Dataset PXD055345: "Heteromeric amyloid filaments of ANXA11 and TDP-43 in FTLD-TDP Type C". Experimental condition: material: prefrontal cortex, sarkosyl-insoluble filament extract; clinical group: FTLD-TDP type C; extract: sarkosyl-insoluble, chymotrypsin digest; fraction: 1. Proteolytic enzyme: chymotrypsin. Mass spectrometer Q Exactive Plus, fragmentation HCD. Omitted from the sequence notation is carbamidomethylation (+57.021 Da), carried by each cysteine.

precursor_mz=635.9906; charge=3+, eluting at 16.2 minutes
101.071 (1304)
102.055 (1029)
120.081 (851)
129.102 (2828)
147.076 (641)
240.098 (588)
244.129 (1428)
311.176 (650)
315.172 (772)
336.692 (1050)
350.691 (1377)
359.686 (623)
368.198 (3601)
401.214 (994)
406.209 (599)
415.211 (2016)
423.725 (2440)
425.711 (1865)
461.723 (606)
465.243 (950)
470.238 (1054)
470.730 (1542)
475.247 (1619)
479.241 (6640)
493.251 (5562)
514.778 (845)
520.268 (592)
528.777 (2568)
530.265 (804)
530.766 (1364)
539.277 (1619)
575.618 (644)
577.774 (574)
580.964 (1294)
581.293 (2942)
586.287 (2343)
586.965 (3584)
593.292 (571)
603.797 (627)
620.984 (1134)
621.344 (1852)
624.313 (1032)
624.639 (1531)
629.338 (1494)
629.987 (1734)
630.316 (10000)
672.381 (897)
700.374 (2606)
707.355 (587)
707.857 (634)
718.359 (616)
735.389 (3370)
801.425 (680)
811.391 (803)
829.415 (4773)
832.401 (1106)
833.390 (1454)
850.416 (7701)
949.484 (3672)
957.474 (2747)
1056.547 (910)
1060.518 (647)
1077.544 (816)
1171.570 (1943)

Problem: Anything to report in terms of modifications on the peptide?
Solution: No modifications to list.

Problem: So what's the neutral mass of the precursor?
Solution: The value is 1904.950 Da, the product of (m/z − 1.00728) and 3.

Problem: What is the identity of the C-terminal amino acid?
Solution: Phenylalanine, F.

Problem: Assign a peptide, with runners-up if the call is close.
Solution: KRESGAAEQVDNKGRNF
Chance of being right: 99%
Other candidates: nothing close

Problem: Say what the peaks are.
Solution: 101.071 is immonium Q, 102.055 is immonium E, 120.081 is immonium F, 311.176 is y5++, 315.172 is b6++, 350.691 is b7++, 359.686 is y6-NH3++, 368.198 is y6++, 406.209 is b8-H2O++, 415.211 is b8++, 425.711 is y7++, 470.238 is b9-H2O++, 470.730 is b9-NH3++, 475.247 is y8++, 479.241 is b9++, 493.251 is y4, 528.777 is b10++, 530.265 is y9-H2O++, 530.766 is y9-NH3++, 539.277 is y9++, 577.774 is b11-NH3++, 586.287 is b11++, 593.292 is y16+++, 603.797 is y10++, 621.344 is y5, 629.338 is b6, 629.987 is p-H2O+++, 630.316 is p-NH3+++, 672.381 is a7, 700.374 is b7, 707.355 is b13++, 707.857 is b13++ 13C, 718.359 is y6-NH3, 735.389 is y6, 801.425 is a8, 829.415 is b8, 832.401 is y7-H2O, 833.390 is y7-NH3, 850.416 is y7, 949.484 is y8, 957.474 is b9, 1056.547 is b10, 1060.518 is y9-NH3, 1077.544 is y9, 1171.570 is b11